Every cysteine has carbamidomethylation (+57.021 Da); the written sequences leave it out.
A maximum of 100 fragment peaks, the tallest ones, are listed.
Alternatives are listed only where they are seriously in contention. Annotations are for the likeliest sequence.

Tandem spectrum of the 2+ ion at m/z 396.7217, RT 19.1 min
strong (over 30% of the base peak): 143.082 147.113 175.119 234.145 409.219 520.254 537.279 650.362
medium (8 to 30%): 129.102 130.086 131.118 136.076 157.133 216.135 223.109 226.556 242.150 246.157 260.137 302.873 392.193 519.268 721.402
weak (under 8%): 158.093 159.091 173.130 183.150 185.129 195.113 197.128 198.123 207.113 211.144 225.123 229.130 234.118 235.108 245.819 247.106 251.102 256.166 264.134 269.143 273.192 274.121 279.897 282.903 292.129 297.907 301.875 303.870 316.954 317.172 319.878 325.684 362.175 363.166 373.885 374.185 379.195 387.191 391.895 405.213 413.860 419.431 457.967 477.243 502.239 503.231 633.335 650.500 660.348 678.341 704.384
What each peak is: 175.119 -> y1 +R; 246.157 -> y2 +A; 409.219 -> y3 +Y; 537.279 -> y4 +Q; 269.143 -> y4^2; 650.362 -> y5 +L; 325.684 -> y5^2; 721.402 -> y6 +A; 143.082 -> b2 +AA; 256.166 -> b3 +L; 158.093 -> y1-NH3; 229.130 -> y2-NH3; 392.193 -> y3-NH3; 519.268 -> y4-H2O; 520.254 -> y4-NH3; 633.335 -> y5-NH3; 317.172 -> y5-NH3^2; 157.133 -> int(AL-CO); 185.129 -> int(AL); 207.113 -> int(YA-CO); 235.108 -> int(YA); 242.150 -> int(LQ); 264.134 -> int(QY-CO); 292.129 -> int(QY); 363.166 -> int(QYA); 405.213 -> int(LQY); 136.076 -> immonium Y
ID: AALQYAR
Estimated confidence: very high, 99%
Lower-ranked matches: none close
Elemental formula: C35H57N11O10
Calculated mass: 791.4290 Da
Cleavages seen: 6 of 6
Neutral mass: 791.429 Da

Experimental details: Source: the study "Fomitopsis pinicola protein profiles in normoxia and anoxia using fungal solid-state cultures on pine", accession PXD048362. Sample: Fomitopsis pinicola. The proteins underwent trypsin digestion. Which instrument? Orbitrap Exploris 480.